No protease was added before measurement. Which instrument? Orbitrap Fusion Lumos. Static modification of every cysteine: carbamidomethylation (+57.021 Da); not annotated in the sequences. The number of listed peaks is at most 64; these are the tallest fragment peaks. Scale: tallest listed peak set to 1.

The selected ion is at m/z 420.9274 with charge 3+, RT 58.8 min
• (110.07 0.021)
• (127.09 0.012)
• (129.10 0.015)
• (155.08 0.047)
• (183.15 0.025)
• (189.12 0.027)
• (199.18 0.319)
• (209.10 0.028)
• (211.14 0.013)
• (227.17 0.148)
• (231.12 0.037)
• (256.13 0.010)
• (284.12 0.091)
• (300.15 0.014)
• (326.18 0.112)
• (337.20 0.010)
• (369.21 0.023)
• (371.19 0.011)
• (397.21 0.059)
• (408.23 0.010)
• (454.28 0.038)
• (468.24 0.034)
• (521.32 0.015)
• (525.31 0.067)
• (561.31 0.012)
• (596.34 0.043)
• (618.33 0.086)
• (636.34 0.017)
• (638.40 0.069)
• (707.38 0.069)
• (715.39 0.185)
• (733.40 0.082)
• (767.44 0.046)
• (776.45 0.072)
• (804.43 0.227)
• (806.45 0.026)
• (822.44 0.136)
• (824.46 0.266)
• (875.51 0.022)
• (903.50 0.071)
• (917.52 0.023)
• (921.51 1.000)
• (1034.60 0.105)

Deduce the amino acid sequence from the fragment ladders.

From precursor m/z 420.9274 and charge 3+, the neutral mass comes to 1259.760 Da.

y ladder, read from the C-terminal end, beginning with water plus a proton (19.018):
y2 189.12: +170.10 = perhaps A + V, or G + L/I (order unknown)
y3 326.18: +137.06 = H
y4 454.28: +128.10 = K
y5 525.31: +71.03 = A
y6 638.40: +113.09 = L/I
y7 767.44: +129.04 = E
y8 824.46: +57.02 = G
y9 921.51: +97.05 = P
y10 1034.60: +113.09 = L/I
Subtract the last y ion from the whole peptide (MH+): 226.17 = possibly L/I + L/I

These singly charged ions give only part of the sequence: {226.17}LPGELAKH{170.10}. Read L as L or I.

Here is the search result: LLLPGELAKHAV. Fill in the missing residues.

The gap of 226.17 is LL, calculated 226.168.
The gap of 170.10 is AV, calculated 170.106.
Whole peptide: calculated 1259.760 Da, measured 1259.760.

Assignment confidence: almost certain, 99%
Marked peaks: imm(H) = 110.07 | int. PG-CO = 127.09 | int. PG = 155.08 | int. LP-CO = 183.15 | y2 = 189.12 | a2 = 199.18 | int. HA = 209.10 | int. LP = 211.14 | b2 = 227.17 | int. PGE = 284.12 | int. GEL = 300.15 | y3 = 326.18 | int. AKH = 337.20 | int. GELA = 371.19 | int. LPGE = 397.21 | int. AKHA = 408.23 | y4 = 454.28 | int. PGELA = 468.24 | y5 = 525.31 | int. PGELAK = 596.34 | y6 = 638.40 | y7 = 767.44 | y8-H2O = 806.45 | y8 = 824.46 | y9-H2O = 903.50 | y9 = 921.51 | y10 = 1034.60